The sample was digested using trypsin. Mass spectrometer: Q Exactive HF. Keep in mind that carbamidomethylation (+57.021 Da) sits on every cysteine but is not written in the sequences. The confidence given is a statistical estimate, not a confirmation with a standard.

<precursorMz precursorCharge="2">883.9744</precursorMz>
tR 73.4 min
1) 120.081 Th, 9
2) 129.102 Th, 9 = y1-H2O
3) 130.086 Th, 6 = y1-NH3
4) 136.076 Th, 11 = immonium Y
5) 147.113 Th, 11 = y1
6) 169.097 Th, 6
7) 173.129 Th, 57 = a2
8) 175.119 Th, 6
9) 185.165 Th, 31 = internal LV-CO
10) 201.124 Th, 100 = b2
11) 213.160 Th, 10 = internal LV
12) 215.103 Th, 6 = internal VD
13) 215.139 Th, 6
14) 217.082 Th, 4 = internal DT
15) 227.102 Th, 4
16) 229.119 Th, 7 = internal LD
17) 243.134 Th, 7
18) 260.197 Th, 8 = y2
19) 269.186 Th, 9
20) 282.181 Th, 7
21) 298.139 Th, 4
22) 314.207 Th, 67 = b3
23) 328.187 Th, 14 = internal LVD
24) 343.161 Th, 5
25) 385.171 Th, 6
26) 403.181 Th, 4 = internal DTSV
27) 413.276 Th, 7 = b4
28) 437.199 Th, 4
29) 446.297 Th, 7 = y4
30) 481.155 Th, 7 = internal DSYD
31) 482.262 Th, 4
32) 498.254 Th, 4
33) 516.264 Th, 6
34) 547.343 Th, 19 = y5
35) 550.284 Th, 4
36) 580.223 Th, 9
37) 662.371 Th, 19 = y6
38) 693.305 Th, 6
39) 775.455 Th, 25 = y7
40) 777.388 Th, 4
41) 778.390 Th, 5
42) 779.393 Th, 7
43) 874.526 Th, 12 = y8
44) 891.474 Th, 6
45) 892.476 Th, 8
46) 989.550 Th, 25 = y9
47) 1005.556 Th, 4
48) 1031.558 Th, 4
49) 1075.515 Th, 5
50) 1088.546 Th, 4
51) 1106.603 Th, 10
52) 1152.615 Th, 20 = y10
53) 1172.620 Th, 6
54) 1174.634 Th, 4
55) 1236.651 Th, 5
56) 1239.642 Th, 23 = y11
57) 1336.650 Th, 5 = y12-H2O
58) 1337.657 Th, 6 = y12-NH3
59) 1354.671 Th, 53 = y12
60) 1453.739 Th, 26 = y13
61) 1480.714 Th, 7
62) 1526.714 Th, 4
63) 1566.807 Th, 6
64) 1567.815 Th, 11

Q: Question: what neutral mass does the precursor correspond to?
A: That works out to 1765.934 Da: (m/z − 1.00728) × 2.

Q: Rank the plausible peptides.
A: SILVDSYDVLDTSVIK (confidence 0.99)

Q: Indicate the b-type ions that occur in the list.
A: b2, b3 and b4.

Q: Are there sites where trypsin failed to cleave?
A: None.